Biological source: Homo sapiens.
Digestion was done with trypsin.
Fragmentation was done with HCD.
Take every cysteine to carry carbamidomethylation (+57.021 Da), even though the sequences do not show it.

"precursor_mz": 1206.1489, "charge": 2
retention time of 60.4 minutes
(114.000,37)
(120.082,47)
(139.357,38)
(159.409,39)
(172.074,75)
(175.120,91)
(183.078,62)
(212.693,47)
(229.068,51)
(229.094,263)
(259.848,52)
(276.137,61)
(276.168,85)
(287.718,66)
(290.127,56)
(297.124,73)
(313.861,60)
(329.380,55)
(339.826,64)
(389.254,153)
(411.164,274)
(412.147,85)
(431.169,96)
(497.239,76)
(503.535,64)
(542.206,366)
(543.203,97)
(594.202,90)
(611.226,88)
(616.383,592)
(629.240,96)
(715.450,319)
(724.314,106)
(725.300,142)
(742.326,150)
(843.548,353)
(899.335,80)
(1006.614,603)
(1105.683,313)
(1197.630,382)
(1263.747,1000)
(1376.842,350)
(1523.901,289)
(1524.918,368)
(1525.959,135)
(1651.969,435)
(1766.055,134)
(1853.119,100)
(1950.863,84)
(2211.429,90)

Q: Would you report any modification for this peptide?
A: No.

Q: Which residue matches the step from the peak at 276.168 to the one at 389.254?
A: The gap comes to 113.086. The residue that fits is leucine or isoleucine (L/I), residue mass 113.084.

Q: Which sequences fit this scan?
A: EAGGNMSIQFLGTVYKVNILTR
Reliability: 99%
Other candidates: nothing close

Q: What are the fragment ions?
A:
175.12: y1
276.17: y2
389.25: y3
616.38: y5
715.45: y6
843.55: y7
1006.61: y8
1105.68: y9
1263.75: y11
1376.84: y12
1523.90: y13
1651.97: y14
183.08: b2-H2O
297.12: b4-H2O
411.16: b5-H2O
412.15: b5-NH3
542.21: b6-H2O
629.24: b7-H2O
742.33: b8-H2O
1197.63: precursor-NH3^2+
172.07: int GN
229.09: int GGN
276.14: int QF
120.08: immonium F

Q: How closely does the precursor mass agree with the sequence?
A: The computed m/z is 1206.1412; the error is therefore +6.4 ppm.

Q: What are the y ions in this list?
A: y1, y2, y3, y5, y6, y7, y8, y9, y11, y12, y13 and y14.

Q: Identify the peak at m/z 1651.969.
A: m/z 1651.969 corresponds to y14, i.e. the last 14 residues (QFLGTVYKVNILTR), charge 1+.

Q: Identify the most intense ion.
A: The peak at m/z 1263.747 belongs to y11, i.e. the last 11 residues (GTVYKVNILTR), charge 1+.